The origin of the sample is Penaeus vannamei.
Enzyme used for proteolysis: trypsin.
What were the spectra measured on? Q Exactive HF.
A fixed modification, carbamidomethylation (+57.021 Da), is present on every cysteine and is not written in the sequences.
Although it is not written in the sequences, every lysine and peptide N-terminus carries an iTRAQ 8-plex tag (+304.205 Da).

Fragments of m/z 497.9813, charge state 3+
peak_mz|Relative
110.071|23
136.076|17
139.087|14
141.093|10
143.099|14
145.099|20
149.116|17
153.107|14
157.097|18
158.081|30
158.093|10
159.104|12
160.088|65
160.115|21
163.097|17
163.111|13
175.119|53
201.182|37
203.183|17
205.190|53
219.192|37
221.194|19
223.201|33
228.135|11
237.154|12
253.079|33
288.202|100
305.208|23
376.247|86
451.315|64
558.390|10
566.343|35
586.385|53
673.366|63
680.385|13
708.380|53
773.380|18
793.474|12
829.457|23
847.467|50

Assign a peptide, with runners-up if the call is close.
1) APIINLDK [0.99]

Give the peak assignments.
b1 376.247; y1 451.315; a3 558.390; y2 566.343; b3 586.385; y4 793.474